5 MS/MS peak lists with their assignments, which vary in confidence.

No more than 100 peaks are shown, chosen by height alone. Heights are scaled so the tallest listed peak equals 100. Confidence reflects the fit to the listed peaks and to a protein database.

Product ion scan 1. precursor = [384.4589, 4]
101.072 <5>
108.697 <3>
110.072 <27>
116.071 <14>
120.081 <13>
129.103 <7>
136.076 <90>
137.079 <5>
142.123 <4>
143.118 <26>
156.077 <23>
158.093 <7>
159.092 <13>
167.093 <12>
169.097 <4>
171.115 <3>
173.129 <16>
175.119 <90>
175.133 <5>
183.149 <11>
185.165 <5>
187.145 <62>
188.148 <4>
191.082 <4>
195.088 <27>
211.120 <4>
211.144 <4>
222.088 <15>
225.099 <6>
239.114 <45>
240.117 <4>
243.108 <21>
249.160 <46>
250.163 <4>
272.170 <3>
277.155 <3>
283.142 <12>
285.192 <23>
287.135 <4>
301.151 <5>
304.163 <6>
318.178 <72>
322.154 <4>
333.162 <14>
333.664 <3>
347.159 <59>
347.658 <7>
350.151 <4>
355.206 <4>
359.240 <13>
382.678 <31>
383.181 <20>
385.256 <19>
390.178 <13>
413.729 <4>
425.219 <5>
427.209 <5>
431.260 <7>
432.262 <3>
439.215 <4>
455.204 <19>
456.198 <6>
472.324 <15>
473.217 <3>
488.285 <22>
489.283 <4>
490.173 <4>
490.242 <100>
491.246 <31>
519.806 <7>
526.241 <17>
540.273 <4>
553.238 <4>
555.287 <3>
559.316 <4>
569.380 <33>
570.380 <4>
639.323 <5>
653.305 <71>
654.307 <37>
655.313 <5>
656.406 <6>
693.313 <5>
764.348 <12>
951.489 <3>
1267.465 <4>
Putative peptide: THPYGHAIVAGIE(me)R [0.90]
Intensity explained: 40%; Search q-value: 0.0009; Protein's organism: Neurospora crassa
What each peak is: 175.119 y1 | 318.178 y2 | 431.260 y3 | 488.285 y4 | 559.316 y5 | 239.114 b2 | 693.313 b6 | 347.159 b6++ | 764.348 b7 | 382.678 b7++ | 439.215 b8++ | 158.093 y1-NH3 | 301.151 y2-NH3 | 211.120 a2 | 455.204 HPYG internal | 526.241 PYGHA internal | 639.323 PYGHAI internal | 110.072 Imm-H | 136.076 Imm-Y | 137.079 Imm-Y M+1 | 240.117 b2 M+1 | 347.658 b6++ M+1 | 383.181 b7++ M+1 | 432.262 y3 M+1

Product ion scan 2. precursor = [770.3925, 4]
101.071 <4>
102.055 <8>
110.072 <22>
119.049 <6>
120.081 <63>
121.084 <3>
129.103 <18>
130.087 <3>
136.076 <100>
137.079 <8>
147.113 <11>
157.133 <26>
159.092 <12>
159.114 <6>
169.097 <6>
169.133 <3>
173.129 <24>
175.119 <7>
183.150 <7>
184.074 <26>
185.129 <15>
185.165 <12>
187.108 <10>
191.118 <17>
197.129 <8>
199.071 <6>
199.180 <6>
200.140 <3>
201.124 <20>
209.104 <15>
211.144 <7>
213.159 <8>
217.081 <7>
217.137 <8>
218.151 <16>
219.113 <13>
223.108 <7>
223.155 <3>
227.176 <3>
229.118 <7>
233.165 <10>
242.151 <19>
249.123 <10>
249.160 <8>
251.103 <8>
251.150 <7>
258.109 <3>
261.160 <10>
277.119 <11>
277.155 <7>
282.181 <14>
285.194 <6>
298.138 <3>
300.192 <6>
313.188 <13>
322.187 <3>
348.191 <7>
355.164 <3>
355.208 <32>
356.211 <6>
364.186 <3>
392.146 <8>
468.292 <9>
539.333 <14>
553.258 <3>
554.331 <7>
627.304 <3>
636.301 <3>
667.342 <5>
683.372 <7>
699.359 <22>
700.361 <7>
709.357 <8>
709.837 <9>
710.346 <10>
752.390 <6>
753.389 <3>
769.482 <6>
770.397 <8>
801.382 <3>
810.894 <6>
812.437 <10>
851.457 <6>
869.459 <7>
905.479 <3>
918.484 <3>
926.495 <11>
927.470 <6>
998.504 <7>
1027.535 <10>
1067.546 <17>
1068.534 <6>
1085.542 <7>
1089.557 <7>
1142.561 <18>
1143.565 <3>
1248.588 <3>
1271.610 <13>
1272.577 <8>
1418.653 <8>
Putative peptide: AIGALQESVESYLVSLFEDTNLC(cam)AIHAK [0.99]
Intensity explained: 78%; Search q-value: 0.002; Protein's organism: Neurospora crassa
What each peak is: 147.113 y1 | 218.151 y2 | 355.208 y3 | 468.292 y4 | 539.333 y5 | 699.359 y6 | 812.437 y7 | 926.495 y8 | 1027.535 y9 | 1142.561 y10 | 1271.610 y11 | 636.301 y11++ | 1418.653 y12 | 709.837 y12++ | 185.129 b2 | 242.151 b3 | 313.188 b4 | 554.331 b6 | 683.372 b7 | 869.459 b9 | 998.504 b10 | 1085.542 b11 | 1248.588 b12 | 129.103 y1-H2O | 130.087 y1-NH3 | 200.140 y2-H2O | 201.124 y2-NH3 | 627.304 y11-H2O++ | 801.382 y14-NH3++ | 752.390 b8-H2O | 851.457 b9-H2O | 1067.546 b11-H2O | 1068.534 b11-NH3 | 157.133 a2 | 285.194 a4 | 159.114 SV-CO internal | 169.097 SV-H2O internal | 185.165 LV-CO internal | 187.108 SV internal | 199.071 ES-H2O internal | 209.104 HA internal | 213.159 LV internal | 217.081 ES internal | 223.108 SY-CO internal | 223.155 IH-CO internal | 229.118 VE internal | 233.165 LF-CO internal | 249.123 FE-CO internal | 249.160 YL-CO internal | 251.103 SY internal | 251.150 IH internal | 258.109 QE internal | 261.160 LF internal | 277.119 FE internal | 277.155 YL internal | 282.181 LVS-H2O internal | 300.192 LVS internal | 322.187 AIH internal | 348.191 SLF internal | 364.186 SYL internal | 392.146 FED internal | 101.071 Imm-Q | 102.055 Imm-E | 110.072 Imm-H | 120.081 Imm-F | 136.076 Imm-Y | 121.084 Imm-F M+1 | 137.079 Imm-Y M+1 | 356.211 y3 M+1 | 700.361 y6 M+1 | 753.389 b8-H2O M+1 | 1143.565 y10 M+1

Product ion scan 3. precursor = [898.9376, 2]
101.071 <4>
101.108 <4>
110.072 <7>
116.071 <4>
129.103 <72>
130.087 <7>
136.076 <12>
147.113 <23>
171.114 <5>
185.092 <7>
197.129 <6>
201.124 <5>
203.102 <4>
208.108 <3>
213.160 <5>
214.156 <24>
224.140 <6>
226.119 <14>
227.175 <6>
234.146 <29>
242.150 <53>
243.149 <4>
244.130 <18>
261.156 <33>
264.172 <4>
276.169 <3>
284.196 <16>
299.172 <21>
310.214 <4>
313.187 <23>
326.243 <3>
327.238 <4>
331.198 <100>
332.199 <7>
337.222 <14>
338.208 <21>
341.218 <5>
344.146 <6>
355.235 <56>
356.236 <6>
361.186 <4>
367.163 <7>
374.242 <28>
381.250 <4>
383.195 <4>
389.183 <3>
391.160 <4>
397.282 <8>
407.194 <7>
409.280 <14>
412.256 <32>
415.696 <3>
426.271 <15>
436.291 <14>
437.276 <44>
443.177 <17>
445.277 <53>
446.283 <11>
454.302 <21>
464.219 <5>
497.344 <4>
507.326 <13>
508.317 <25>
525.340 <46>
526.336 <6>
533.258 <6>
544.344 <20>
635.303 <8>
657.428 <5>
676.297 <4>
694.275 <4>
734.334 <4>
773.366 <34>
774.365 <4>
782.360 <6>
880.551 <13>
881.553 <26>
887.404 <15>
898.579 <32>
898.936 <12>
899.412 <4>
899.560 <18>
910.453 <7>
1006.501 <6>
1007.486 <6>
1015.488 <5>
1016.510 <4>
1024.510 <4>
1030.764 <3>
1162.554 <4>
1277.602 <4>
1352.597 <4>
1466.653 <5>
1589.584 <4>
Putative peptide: KYDLDFKNPE(me)SDPSK [0.85]; else something unlisted [0.15]
Intensity explained: 33%; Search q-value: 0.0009; Protein's organism: Neurospora crassa
What each peak is: 147.113 y1 | 234.146 y2 | 331.198 y3 | 533.258 y5 | 773.366 y7 | 887.404 y8 | 1015.488 y9 | 1162.554 y10 | 1277.602 y11 | 407.194 b3 | 635.303 b5 | 782.360 b6 | 910.453 b7 | 1024.510 b8 | 1466.653 b12 | 129.103 y1-H2O | 130.087 y1-NH3 | 313.187 y3-H2O | 389.183 b3-H2O | 1006.501 b8-H2O | 1007.486 b8-NH3 | 101.108 a1 | 264.172 a2 | 898.936 precursor++ | 344.146 DLD internal | 443.177 PE(me)SD internal | 136.076 Imm-Y | 332.199 y3 M+1 | 774.365 y7 M+1

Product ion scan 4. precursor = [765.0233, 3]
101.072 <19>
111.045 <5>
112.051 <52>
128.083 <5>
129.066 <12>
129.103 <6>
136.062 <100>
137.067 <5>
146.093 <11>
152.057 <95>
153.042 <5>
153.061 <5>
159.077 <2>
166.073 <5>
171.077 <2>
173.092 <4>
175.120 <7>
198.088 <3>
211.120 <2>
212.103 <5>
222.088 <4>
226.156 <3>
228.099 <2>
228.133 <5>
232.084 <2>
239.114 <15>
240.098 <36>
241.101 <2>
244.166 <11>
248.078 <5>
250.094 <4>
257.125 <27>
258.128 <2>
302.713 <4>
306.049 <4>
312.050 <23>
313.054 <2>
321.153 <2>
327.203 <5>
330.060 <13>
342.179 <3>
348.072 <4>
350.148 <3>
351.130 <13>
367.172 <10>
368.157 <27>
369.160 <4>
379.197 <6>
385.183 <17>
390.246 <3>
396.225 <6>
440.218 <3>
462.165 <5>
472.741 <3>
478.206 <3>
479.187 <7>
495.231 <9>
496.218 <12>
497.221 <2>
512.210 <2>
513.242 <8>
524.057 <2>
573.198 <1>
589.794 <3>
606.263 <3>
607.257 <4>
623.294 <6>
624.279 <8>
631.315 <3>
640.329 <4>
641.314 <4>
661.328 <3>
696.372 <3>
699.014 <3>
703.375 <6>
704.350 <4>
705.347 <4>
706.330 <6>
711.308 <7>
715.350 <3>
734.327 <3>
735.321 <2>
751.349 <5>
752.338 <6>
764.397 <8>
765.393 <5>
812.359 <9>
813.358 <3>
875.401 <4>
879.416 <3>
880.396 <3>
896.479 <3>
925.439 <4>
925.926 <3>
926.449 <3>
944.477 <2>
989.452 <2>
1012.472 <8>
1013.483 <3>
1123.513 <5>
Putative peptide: QQQQQQQQQKQS(ph)EQRQR as its M+1 isotope [0.80]; else something unlisted [0.20]
What each peak is: 175.120 y1 | 257.125 b2 | 385.183 b3 | 513.242 b4 | 641.314 b10++ | 239.114 b2-H2O | 240.098 b2-NH3 | 367.172 b3-H2O | 368.157 b3-NH3 | 495.231 b4-H2O | 496.218 b4-NH3 | 623.294 b5-H2O | 624.279 b5-NH3 | 751.349 b6-H2O | 752.338 b6-NH3 | 879.416 b7-H2O | 880.396 b7-NH3 | 101.072 a1 | 241.101 b2-NH3 M+1 | 258.128 b2 M+1 | 369.160 b3-NH3 M+1 | 497.221 b4-NH3 M+1

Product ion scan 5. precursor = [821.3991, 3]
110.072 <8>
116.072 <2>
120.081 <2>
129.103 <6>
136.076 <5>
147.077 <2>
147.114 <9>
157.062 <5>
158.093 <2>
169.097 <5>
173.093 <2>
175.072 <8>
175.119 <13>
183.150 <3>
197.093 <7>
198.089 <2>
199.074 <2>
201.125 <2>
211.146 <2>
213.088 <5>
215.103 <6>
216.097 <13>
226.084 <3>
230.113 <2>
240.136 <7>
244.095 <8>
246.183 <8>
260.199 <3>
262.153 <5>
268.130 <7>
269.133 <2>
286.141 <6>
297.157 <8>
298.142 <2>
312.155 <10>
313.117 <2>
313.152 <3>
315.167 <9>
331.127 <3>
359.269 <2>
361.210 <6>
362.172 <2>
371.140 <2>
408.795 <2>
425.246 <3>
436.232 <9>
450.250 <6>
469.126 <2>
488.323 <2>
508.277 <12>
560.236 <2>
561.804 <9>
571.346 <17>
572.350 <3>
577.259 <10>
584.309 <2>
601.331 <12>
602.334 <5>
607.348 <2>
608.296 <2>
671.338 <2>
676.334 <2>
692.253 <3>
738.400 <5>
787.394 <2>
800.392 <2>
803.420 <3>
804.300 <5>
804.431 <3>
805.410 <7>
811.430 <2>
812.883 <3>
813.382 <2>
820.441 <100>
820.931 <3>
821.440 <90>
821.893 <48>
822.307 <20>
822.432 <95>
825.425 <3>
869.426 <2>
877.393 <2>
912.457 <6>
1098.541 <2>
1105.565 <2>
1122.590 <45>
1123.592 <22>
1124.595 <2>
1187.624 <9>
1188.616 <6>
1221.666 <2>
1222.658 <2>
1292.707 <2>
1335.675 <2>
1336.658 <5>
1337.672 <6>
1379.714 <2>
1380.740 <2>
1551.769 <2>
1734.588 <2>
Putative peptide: SSSSSSSGATATASAVPISSHPLESR as its M+1 isotope [0.90]
Intensity explained: 23%; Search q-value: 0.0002; Protein's organism: Neurospora crassa
What each peak is: 175.119 y1 | 262.153 y2 | 601.331 y5 | 738.400 y6 | 825.425 y7 | 912.457 y8 | 1122.590 y10 | 561.804 y10++ | 1221.666 y11 | 1292.707 y12 | 1379.714 y13 | 175.072 b2 | 158.093 y1-NH3 | 584.309 y5-NH3 | 1105.565 y10-NH3 | 803.420 y16-NH3++ | 157.062 b2-H2O | 244.095 b3-H2O | 331.127 b4-H2O | 147.077 a2 | 198.089 SGA-H2O internal | 216.097 SGA internal | 230.113 GAT internal | 110.072 Imm-H | 602.334 y5 M+1 | 1123.592 y10 M+1 | 1124.595 y10 M+2

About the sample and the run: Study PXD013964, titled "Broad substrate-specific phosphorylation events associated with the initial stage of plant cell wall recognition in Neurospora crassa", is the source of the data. Origin (species): Neurospora crassa. The enzyme used for digestion was trypsin. The measurements were made on Q Exactive.